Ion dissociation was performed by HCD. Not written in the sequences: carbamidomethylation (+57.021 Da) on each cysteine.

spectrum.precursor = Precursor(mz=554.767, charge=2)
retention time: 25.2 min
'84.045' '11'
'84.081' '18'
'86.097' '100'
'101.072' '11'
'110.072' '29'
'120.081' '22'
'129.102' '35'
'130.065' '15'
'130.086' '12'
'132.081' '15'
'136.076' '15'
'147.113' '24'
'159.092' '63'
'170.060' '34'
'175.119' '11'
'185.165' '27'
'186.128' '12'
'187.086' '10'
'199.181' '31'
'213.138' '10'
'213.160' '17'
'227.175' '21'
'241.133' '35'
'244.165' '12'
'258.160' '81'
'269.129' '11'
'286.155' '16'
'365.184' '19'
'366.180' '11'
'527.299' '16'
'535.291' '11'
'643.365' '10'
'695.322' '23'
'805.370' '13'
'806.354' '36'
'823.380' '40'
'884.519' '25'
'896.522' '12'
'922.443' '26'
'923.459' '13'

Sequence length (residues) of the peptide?
Its length is 9 residues.

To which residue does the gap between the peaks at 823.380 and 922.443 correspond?
The gap comes to 99.063. The residue that fits is valine (V), residue mass 99.068.

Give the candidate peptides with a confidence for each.
WVQCGISMK (confident)

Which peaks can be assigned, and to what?
86.10 [imm L/I]; 258.16 [a2]; 159.09 [imm W]; 823.38 [y7]; 806.35 [y7-NH3]; 129.10 [y1-H2O]; 922.44 [y8]; 147.11 [y1]; 695.32 [y6]; 365.18 [y3]; 84.08 [imm K-NH3]; 286.16 [b2]; 805.37 [y7-H2O]; 130.09 [y1-NH3]; 101.07 [imm Q]; 535.29 [y5]; 84.05 [imm Q-NH3]

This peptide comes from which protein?
Probable ATP-dependent RNA helicase DDX46 (DDX46, Q7L014), residues 374 to 382.

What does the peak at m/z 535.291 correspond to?
m/z 535.291 is y5: the last 5 residues (GISMK), charge 1+.

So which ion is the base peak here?
That peak, m/z 86.097, is imm L/I: the immonium ion of leucine or isoleucine.

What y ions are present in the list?
y1, y3, y5, y6, y7 and y8.